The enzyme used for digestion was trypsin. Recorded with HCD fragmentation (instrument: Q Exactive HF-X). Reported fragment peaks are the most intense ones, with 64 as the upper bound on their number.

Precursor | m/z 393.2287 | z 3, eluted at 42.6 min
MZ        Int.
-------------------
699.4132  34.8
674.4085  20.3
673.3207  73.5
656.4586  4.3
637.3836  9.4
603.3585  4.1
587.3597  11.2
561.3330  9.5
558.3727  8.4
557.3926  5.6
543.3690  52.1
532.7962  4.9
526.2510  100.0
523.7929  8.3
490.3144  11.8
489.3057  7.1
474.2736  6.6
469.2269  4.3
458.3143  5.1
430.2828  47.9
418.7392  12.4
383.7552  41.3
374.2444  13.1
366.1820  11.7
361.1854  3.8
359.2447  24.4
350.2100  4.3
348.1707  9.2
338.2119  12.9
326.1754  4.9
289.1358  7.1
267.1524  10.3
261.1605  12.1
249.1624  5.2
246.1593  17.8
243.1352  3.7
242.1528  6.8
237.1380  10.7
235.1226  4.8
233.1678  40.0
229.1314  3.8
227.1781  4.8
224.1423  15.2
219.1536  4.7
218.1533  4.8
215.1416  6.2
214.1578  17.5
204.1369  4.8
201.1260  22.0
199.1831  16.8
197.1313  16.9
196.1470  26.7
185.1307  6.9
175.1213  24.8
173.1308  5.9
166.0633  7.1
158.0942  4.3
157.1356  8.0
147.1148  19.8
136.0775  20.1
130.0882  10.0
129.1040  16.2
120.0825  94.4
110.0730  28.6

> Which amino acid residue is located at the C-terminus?
It is lysine (K).

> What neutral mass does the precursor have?
First m/z − 1.00728, then × 3: 1176.664 Da.

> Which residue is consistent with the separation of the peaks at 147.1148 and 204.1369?
Subtraction gives 57.0221, which matches the residue mass of glycine (G) (57.0215).

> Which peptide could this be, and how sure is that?
IEVHPLDIGGK (0.99)

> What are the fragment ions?
imm(H) (110.0730); y1-18 (129.1040); y1-17 (130.0882); y1 (147.1148); y2 (204.1369); a2 (215.1416); b2 (243.1352); y3 (261.1605); y7^2+ (350.2100); y4 (374.2444); y8^2+ (418.7392); y10-18^2+ (523.7929); y10^2+ (532.7962); y7 (699.4132)
Probably co-isolated: QLLAIAR, 2+, precursor 392.76. Ions: y1 (175.1213); b2 (242.1528); y2 (246.1593); y3 (359.2447); y4 (430.2828); y5 (543.3690); y6 (656.4586)